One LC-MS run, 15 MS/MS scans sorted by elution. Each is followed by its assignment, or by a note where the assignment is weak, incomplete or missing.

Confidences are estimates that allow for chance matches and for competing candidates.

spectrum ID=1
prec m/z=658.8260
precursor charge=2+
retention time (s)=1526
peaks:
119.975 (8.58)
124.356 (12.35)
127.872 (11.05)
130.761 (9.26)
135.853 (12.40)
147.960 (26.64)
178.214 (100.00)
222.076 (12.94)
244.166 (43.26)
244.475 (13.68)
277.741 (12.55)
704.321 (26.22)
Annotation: [(244.17, "y2+ +PK"), (704.32, "y7+")]
Putative IDs:
  EQIK[GG]SSGNDPK | 60%
  something unlisted | 40%

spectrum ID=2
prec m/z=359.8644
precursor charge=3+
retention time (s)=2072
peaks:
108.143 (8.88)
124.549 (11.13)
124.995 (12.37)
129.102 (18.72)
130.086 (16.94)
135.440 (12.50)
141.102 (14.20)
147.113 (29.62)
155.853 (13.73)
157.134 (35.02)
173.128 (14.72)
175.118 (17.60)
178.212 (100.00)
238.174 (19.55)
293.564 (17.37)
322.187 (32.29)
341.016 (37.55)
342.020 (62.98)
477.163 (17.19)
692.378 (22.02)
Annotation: no ion series assigned
Putative IDs: no reliable match

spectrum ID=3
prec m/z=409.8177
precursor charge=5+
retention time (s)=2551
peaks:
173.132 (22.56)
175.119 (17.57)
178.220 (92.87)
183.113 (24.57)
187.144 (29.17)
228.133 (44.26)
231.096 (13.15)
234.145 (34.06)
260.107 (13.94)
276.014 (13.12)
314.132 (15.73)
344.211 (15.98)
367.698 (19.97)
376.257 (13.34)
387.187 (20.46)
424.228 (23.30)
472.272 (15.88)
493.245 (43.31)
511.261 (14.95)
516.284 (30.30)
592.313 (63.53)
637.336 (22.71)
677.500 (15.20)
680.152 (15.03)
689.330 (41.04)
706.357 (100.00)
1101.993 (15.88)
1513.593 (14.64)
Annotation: no ion series assigned
Putative IDs: unknown

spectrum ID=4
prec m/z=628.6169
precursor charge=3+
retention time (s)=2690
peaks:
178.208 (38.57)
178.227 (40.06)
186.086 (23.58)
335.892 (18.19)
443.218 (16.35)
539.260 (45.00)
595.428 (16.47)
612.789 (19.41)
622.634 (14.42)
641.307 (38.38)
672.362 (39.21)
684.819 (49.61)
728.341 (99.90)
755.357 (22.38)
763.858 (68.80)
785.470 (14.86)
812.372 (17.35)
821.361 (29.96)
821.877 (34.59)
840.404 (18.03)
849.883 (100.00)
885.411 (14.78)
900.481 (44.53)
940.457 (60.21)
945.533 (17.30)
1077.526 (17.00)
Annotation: no ion series assigned
Putative IDs: unassigned

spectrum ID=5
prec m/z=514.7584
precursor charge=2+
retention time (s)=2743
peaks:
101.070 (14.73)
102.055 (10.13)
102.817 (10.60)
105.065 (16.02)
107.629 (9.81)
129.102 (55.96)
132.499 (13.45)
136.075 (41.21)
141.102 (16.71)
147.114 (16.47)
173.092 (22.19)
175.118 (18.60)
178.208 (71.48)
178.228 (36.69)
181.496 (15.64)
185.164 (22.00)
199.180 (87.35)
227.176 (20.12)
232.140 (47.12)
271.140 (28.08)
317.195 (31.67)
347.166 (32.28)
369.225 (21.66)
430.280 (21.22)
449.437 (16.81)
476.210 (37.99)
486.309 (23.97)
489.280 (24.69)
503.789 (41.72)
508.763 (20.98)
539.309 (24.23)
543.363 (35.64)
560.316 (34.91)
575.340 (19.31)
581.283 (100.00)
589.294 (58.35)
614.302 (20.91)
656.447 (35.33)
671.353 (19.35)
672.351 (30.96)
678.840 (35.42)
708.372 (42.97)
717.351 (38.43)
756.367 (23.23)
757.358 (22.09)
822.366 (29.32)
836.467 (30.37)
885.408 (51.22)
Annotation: no ion series assigned
Putative IDs: unknown

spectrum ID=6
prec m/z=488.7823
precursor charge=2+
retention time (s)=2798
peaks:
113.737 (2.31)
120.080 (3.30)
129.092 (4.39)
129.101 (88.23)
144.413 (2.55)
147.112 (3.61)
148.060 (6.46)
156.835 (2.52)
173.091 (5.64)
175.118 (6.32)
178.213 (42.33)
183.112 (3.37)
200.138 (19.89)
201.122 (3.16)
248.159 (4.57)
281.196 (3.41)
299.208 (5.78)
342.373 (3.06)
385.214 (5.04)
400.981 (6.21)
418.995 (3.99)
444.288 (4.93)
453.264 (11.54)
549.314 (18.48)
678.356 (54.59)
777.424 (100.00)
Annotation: no ion series assigned
Putative IDs: no peptide assigned

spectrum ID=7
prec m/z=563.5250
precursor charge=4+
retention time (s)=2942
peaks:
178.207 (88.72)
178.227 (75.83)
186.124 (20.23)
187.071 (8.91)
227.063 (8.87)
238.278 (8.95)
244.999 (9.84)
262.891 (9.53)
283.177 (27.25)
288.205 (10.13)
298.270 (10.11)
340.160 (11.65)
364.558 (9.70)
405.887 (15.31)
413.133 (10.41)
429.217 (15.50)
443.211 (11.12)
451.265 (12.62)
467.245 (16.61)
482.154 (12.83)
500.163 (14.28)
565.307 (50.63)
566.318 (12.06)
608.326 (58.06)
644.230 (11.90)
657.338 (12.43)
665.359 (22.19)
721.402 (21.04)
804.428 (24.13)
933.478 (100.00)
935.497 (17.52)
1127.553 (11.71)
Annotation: [(288.21, "y2+ +IR"), (451.27, "y3+ +Y"), (565.31, "y4+ +N"), (721.40, "y6+ +GV"), (933.48, "y8+ +PD"), (467.25, "y8++"), (608.33, "y11++ +PGK"), (405.89, "y11+++"), (665.36, "y12++ +N"), (227.06, "b2-NH3+"), (413.13, "b4-NH3+"), (500.16, "b5-NH3+"), (186.12, "internal GK"), (187.07, "internal GE"), (283.18, "internal PGK")]
Putative IDs:
  QDGESYK[GG]NPGKPDGVNYIR | 85%
  something unlisted | 15%
Chemical formula: C96H147N29O34; Share of listed intensity explained: 53%; Cleavages seen: 7 of 18; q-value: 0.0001; From protein: Junctional adhesion molecule C (JAM3, Q9BX67); Protein positions: 277-295; Taxon: Homo sapiens

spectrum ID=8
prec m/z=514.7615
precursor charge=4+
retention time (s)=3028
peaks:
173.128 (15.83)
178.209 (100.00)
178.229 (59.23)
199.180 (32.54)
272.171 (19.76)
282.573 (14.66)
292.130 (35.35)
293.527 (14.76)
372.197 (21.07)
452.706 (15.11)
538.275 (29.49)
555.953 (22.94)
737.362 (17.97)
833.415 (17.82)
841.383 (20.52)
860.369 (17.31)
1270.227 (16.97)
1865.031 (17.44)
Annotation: [(538.28, "y4+"), (292.13, "b2+ +YQ"), (833.42, "b13++")]
Putative IDs:
  YQEEVPVYVPKWM[Oxidation]PFK | 40%
  something unlisted | 60%

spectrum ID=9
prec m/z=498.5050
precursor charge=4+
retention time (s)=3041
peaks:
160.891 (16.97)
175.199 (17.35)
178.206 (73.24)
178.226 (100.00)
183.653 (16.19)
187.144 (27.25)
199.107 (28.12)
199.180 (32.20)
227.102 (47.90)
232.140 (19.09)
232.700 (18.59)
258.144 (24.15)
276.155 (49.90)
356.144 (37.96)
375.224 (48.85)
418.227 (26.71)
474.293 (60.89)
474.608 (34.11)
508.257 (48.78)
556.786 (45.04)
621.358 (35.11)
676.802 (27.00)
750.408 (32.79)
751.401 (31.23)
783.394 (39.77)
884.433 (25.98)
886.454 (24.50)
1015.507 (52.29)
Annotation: [(276.16, "y2+ +EK"), (375.22, "y3+ +V"), (474.29, "y4+ +V"), (621.36, "y5+ +F"), (750.41, "y6+ +E"), (886.45, "b7+"), (1015.51, "b8+ +E"), (508.26, "b8++"), (556.79, "b9++ +P"), (258.14, "y2-H2O+"), (199.11, "b2-NH3+"), (227.10, "internal EP"), (356.14, "internal EPE")]
Putative IDs:
  SKK[GG]VEEAEPEEFVVEK | 55%
  SK[GG]KVEEAEPEEFVVEK | 45%
The doubt is over which residue is modified.
From protein: Chromobox protein homolog 3 (CBX3, Q13185); Protein positions: 19-34; Taxon: Homo sapiens

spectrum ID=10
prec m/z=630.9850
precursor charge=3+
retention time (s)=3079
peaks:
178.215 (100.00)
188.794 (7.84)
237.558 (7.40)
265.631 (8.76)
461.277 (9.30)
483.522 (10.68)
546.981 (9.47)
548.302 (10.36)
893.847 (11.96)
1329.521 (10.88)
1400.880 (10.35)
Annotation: [(461.28, "y5+"), (548.30, "y6+ +S")]
Putative IDs:
  VDK[GG]GIETDGSNLSGVSAK | 60%
  something unlisted | 40%

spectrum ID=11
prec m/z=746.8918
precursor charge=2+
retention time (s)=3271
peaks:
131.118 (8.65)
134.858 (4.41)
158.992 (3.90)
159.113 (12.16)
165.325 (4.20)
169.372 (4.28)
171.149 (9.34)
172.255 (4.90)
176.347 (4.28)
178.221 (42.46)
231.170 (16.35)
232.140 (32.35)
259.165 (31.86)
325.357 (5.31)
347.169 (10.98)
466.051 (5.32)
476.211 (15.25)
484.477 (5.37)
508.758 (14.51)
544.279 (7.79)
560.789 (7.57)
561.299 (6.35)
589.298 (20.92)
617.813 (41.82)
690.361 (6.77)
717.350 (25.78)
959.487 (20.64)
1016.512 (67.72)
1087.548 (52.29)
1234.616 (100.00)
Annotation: no ion series assigned
Putative IDs: no peptide assigned

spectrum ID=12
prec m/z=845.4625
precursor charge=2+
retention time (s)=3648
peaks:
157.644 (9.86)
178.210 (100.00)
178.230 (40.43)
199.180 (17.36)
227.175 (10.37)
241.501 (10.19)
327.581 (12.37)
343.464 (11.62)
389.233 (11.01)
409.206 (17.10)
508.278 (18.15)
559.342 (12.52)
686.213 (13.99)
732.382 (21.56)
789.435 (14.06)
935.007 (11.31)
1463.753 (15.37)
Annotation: [(409.21, "y3+ +FDK"), (508.28, "y4+ +V"), (1463.75, "y13+"), (732.38, "y13++"), (227.18, "b2+ +IL"), (199.18, "a2+")]
Putative IDs:
  ILTGGADK[GG]NVVVFDK | 60%
  something unlisted | 40%

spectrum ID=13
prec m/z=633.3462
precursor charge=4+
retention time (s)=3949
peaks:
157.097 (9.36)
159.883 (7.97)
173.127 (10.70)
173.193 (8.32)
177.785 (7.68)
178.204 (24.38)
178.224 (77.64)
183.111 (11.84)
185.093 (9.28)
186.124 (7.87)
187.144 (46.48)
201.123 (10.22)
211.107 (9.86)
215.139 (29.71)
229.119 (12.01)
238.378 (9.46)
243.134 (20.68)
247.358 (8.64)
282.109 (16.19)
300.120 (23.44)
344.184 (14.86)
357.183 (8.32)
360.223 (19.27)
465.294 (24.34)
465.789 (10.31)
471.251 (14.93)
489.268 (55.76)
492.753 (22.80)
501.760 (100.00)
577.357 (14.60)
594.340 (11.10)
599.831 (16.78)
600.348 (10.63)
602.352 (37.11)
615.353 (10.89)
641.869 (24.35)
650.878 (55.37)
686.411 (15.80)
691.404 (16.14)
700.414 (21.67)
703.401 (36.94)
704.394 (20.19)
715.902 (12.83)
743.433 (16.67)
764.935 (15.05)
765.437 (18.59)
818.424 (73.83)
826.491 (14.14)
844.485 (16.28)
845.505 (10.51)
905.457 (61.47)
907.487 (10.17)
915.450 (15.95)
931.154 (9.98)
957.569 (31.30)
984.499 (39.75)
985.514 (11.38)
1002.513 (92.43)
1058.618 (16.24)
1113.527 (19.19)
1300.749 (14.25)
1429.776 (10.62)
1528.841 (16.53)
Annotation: no ion series assigned
Putative IDs: no peptide assigned

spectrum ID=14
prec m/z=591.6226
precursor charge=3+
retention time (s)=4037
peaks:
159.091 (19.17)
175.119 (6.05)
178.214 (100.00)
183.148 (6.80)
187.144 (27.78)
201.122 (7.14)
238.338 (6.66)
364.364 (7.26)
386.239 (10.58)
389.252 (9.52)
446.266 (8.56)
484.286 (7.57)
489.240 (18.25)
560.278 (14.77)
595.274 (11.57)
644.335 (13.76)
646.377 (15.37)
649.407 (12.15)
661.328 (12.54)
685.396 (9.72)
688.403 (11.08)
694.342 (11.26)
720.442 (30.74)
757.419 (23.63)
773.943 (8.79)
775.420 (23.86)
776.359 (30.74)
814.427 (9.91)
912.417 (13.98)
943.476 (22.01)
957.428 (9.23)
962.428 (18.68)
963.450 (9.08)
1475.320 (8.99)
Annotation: no ion series assigned
Putative IDs: not identified

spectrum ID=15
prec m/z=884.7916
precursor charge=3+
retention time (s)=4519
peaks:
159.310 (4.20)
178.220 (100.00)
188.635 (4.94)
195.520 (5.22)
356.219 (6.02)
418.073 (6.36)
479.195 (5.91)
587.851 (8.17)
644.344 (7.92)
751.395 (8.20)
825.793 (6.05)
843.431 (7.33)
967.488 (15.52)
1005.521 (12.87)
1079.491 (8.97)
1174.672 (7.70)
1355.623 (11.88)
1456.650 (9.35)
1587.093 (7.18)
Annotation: [(1174.67, "y9+"), (587.85, "y9++"), (751.40, "y12++ +PDD"), (843.43, "y14++ +PS"), (644.34, "b5+"), (967.49, "b8+ +PPE")]
Putative IDs:
  KLEC[Carbamidomethyl]LPPEPSPDDPESVK[GG]IIFK | 55%
  something unlisted | 45%

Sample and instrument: This one is from Homo sapiens. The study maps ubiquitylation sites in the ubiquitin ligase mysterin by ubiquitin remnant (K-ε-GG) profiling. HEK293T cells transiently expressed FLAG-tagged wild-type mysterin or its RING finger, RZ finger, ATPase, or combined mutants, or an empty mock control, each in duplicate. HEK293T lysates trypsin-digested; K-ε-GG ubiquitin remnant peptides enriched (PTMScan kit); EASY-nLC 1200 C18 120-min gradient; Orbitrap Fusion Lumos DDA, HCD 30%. Sample details: strain: HEK293T; material: cells; genotype: mysterin RING finger and ATPase mutant (H4014N/K2426A/K2775A) overexpression; extract: K-ε-GG ubiquitin remnant peptide enrichment. Peptides were produced with trypsin as the protease. MS/MS on Orbitrap Fusion Lumos, fragmentation by HCD.